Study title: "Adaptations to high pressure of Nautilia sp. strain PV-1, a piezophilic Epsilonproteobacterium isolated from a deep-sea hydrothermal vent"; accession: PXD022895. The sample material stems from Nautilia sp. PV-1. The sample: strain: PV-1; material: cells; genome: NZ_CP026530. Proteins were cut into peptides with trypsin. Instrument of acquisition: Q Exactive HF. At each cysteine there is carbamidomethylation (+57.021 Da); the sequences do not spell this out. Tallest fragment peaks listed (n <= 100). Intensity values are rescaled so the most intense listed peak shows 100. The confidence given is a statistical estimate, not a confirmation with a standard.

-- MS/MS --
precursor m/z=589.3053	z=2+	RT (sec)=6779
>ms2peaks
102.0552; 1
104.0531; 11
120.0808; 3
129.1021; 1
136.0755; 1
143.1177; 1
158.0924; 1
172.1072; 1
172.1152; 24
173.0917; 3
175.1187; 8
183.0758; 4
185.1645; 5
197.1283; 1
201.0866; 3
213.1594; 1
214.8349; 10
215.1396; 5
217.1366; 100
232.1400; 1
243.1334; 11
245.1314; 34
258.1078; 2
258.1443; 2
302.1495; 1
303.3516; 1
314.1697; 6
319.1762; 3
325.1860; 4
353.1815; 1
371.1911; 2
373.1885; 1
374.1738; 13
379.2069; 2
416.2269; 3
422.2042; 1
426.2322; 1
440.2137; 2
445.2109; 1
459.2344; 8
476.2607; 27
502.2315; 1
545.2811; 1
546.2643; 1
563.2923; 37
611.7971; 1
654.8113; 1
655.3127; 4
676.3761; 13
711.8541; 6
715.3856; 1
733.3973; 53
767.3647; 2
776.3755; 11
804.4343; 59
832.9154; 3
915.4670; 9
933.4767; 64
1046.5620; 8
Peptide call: MLEAGLSPFGR - near certain
Monoisotopic mass: 1176.5961 Da | Error: -0.1 ppm | Intensity explained: 84% | Protein: Glutamyl-tRNA(Gln) amidotransferase subunit A (gatA, B9L901) | Residues: 88-98 | Observed mass: 1176.596 Da
Annotated peaks: 102.0552 -> immonium E; 104.0531 -> immonium M; 120.0808 -> immonium F; 158.0924 -> y1-NH3; 173.0917 -> internal EA-CO; 175.1187 -> y1; 183.0758 -> internal EA-H2O; 201.0866 -> internal EA; 215.1396 -> internal LE-CO; 217.1366 -> a2; 232.1400 -> y2; 243.1334 -> internal LE; 245.1314 -> b2; 258.1078 -> internal EAG; 258.1443 -> internal GLS; 302.1495 -> internal PFG; 314.1697 -> internal LEA; 371.1911 -> internal LEAG; 374.1738 -> b3; 379.2069 -> y3; 445.2109 -> b4; 459.2344 -> y4-NH3; 476.2607 -> y4; 502.2315 -> b5; 545.2811 -> y5-H2O; 546.2643 -> y5-NH3; 563.2923 -> y5; 676.3761 -> y6; 715.3856 -> y7-H2O; 733.3973 -> y7; 804.4343 -> y8; 915.4670 -> y9-H2O; 933.4767 -> y9; 1046.5620 -> y10